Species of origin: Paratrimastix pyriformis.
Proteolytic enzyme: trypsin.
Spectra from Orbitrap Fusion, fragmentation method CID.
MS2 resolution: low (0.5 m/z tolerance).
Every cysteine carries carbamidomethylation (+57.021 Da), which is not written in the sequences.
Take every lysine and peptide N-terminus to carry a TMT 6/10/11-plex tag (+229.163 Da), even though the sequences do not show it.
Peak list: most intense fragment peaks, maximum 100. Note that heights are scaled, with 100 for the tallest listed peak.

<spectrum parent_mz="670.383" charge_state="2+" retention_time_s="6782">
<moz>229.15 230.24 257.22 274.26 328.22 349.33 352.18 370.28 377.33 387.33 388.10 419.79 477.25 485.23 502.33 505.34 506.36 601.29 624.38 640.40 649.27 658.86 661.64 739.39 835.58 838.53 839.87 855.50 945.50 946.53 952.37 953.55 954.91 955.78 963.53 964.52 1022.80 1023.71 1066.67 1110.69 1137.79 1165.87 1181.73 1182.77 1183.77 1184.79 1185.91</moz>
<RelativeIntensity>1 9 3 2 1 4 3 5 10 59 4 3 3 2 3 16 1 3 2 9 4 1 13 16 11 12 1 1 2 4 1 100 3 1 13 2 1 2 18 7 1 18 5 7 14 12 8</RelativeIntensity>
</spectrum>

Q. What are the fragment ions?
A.
953.55,b(6)
387.33,y(3)
1066.67,b(7)
1165.87,b(8)
739.39,b(4)
505.34,b(2)
661.64,precursor-H2O²⁺
963.53,y(8)
838.53,b(5)
835.58,y(7)
377.33,b(1)
640.40,a(3)
370.28,y(3)-NH3
946.53,y(8)-NH3
349.33,a(1)
502.33,y(4)
601.29,y(5)
257.22,y(2)-NH3
964.52,y(8) iso1
274.26,y(2)
506.36,b(2) iso1

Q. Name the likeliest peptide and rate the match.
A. FQYAVDLVR
Confidence: 99%
Also possible: -